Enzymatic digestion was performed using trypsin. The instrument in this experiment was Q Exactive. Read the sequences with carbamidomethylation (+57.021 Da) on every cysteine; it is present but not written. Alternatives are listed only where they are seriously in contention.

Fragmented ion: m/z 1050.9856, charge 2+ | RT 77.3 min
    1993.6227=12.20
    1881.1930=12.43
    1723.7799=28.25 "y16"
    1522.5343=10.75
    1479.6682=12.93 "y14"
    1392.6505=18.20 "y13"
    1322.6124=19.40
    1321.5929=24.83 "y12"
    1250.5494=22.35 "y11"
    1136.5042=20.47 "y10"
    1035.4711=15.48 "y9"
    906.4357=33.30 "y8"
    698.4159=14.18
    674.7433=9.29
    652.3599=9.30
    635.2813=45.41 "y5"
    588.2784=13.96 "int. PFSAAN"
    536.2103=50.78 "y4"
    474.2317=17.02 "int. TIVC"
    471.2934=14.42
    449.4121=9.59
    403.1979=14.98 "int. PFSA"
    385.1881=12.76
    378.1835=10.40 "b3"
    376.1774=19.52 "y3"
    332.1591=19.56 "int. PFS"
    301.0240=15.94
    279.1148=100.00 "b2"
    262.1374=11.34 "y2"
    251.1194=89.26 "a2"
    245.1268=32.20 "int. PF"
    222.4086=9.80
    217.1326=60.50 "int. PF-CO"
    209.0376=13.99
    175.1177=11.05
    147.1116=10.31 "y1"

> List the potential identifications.
MFVPFSAANTEGTIVCNDK
Match probability: 99%

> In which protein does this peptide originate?
Lipoprotein (NITMOv2_0832, A0A0K2G9J0), residues 60 to 78.

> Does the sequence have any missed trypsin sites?
Count: 0.

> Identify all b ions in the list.
b2 and b3.

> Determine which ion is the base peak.
That peak, m/z 279.1148, is b2: the first 2 residues (MF), charge 1+.